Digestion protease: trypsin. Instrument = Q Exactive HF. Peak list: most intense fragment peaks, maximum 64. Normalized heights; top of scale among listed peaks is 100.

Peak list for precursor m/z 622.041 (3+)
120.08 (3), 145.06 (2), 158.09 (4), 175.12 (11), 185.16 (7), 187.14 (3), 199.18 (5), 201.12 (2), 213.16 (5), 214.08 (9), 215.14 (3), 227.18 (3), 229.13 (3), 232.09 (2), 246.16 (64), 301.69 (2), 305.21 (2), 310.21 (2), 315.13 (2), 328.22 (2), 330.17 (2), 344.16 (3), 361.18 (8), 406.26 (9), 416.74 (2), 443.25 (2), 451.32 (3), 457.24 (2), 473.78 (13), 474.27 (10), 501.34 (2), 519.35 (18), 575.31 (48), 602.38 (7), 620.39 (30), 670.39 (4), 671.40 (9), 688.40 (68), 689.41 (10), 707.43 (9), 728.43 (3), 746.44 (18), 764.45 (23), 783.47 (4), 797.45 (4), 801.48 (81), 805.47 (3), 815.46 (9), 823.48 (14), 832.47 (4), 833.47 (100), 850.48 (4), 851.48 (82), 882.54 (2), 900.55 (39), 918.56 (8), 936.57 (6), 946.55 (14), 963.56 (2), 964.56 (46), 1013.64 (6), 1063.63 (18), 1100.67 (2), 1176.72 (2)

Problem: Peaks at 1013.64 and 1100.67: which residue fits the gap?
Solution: The spacing comes out at 87.03. That corresponds to serine (S), residue mass 87.03.

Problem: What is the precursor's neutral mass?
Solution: The value is 1863.101 Da, the product of (m/z − 1.00728) and 3.

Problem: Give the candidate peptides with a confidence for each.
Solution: [TMTpro]-TLTSGSLVLLTLDAR
Confidence: 99%
Could also be: n/a

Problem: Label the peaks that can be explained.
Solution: 175.12 is y1, 246.16 is y2, 361.18 is y3, 474.27 is y4, 575.31 is y5, 688.40 is y6, 801.48 is y7, 900.55 is y8, 1013.64 is y9, 1100.67 is y10, 406.26 is b1, 519.35 is b2, 620.39 is b3, 707.43 is b4, 764.45 is b5, 851.48 is b6, 964.56 is b7, 1063.63 is b8, 1176.72 is b9, 158.09 is y1-NH3, 229.13 is y2-NH3, 344.16 is y3-NH3, 457.24 is y4-NH3, 670.39 is y6-H2O, 783.47 is y7-H2O, 882.54 is y8-H2O, 501.34 is b2-H2O, 602.38 is b3-H2O, 689.41 is b4-H2O, 746.44 is b5-H2O, 833.47 is b6-H2O, 946.55 is b7-H2O, 823.48 is a6, 936.57 is a7, 145.06 is int. SG, 185.16 is int. LV-CO, 187.14 is int. LT-CO, 199.18 is int. LL-CO, 201.12 is int. SL, 213.16 is int. LV, 214.08 is int. SGS-H2O, 215.14 is int. LT, 227.18 is int. LL, 232.09 is int. SGS, 310.21 is int. LLT-H2O, 328.22 is int. LLT, 330.17 is int. TLD, 443.25 is int. LTLD, 305.21 is cleaved tag

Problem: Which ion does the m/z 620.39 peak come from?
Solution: It is b3 at m/z 620.39: the first 3 residues (TLT), charge 1+.

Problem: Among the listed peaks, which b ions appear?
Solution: b1, b2, b3, b4, b5, b6, b7, b8 and b9.

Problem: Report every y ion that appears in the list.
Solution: y1, y2, y3, y4, y5, y6, y7, y8, y9 and y10.